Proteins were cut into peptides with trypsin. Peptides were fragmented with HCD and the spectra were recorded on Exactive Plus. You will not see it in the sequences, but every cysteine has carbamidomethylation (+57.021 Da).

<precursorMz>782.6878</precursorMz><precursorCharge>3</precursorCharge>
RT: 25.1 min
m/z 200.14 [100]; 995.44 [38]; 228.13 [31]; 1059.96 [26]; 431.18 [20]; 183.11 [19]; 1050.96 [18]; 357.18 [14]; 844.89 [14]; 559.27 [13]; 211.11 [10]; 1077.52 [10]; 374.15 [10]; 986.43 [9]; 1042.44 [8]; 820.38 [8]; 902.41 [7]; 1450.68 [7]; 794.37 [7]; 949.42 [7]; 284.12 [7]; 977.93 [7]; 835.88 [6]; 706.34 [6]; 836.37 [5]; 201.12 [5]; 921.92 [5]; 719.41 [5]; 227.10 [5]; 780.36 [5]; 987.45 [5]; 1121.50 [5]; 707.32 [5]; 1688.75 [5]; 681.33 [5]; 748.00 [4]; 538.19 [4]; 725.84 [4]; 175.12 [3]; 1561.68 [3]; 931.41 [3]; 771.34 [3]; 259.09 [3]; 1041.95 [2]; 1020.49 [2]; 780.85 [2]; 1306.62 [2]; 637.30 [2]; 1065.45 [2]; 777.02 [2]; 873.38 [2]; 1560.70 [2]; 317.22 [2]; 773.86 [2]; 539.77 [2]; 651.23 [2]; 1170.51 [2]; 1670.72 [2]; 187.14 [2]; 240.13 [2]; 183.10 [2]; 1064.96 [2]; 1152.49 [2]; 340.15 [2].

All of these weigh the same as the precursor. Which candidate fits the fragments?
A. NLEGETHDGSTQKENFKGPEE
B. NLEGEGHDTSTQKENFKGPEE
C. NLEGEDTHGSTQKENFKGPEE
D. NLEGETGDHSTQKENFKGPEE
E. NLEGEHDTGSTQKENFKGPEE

Choice C, NLEGEDTHGSTQKENFKGPEE. A count of matched b and y ions gives 15 for A, 13 for B, 17 for C, 13 for D and 15 for E.

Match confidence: near certain
Ions assigned: a2 (200.14), y18++ (995.44), b2 (228.13), y19++ (1059.96), y4 (431.18), y19-H2O++ (1050.96), b3 (357.18), y15++ (844.89), y5 (559.27), b2-NH3 (211.11), y9 (1077.52), y3 (374.15), y18-H2O++ (986.43), y7 (820.38), y16++ (902.41), y13 (1450.68), y14++ (794.37), y8 (949.42), internal GPE (284.12), y6 (706.34), internal PE (227.10), y13++ (725.84), y8-H2O (931.41), y2-H2O (259.09), y11 (1306.62), parent-NH3+++ (777.02), b3-NH3 (340.15)